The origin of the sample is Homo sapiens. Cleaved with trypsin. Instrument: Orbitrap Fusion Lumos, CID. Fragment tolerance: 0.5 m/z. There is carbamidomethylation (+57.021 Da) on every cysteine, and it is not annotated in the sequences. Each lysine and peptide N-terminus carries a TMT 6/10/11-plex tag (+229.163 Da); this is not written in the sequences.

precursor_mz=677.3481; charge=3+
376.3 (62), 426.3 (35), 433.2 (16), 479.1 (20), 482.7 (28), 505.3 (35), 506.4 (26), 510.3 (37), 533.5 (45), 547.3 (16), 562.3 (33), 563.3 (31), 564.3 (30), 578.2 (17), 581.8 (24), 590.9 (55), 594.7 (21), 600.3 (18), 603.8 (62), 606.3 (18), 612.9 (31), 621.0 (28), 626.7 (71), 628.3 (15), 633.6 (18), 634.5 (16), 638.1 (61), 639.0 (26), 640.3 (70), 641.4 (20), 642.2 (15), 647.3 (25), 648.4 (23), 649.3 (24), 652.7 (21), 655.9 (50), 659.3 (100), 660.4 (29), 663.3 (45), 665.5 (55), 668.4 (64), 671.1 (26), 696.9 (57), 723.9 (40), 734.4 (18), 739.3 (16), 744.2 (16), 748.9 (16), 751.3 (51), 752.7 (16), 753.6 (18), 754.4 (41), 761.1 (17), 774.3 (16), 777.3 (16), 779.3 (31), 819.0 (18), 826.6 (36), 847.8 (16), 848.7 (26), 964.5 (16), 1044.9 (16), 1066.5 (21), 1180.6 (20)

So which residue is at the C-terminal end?
Arginine, i.e. R.

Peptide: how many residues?
Residues: 15.

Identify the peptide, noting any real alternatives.
YVDFPITDVLQMM(ox)GR
Est. probability: 85%
Competing matches: YVDFPITDVLQM(ox)MGR (15%)
The fragments leave the site open.

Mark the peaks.
376.3 y6++ | 510.3 y4 | 533.5 b7++ | 638.1 y5 | 640.3 b9++ | 696.9 b10++ | 734.4 y6-NH3 | 751.3 y6 | 754.4 b4 | 761.1 b11++ or y13-H2O++ | 826.6 b12++ | 964.5 b6 | 1066.5 y9 | 1180.6 b8